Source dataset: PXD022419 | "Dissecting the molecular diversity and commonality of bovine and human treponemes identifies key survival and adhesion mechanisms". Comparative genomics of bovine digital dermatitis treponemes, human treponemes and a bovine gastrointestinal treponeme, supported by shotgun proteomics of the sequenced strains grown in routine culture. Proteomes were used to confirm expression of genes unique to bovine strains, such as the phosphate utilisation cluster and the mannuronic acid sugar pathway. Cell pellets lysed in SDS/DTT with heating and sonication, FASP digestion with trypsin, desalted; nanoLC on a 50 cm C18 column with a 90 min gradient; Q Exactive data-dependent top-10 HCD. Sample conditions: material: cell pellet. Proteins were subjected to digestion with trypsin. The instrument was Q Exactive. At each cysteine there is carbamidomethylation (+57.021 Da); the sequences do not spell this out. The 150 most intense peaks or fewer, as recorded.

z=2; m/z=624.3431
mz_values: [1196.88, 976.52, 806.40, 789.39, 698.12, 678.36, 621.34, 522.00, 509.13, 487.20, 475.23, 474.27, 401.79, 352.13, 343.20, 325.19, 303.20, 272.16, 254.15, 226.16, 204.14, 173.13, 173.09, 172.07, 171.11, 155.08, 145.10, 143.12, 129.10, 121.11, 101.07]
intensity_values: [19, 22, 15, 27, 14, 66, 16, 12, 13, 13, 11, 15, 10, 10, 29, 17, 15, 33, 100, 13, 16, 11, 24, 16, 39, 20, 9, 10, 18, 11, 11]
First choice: ATVAVQGFGNVGK
Match confidence: 99%
PTMs: none
Backbone bonds with an ion: 9 of 12
Protein: Glutamate dehydrogenase (HMPREF9195_02299, A0AA87NKC4)
Position in protein: 213-225
Order not fixed by the main ion series: A1-T2, G9-N10, G12-K13
Annotated peaks: 101.07 imm(Q); 129.10 y1-H2O; 143.12 int(VA-CO); 145.10 a2; 155.08 b2-H2O; 171.11 int(VA); 172.07 int(GN); 173.09 b2; 204.14 y2; 254.15 b3-H2O; 272.16 b3; 303.20 y3; 325.19 b4-H2O; 343.20 b4; 474.27 y5; 621.34 y6; 678.36 y7; 789.39 y8-NH3; 806.40 y8; 976.52 y10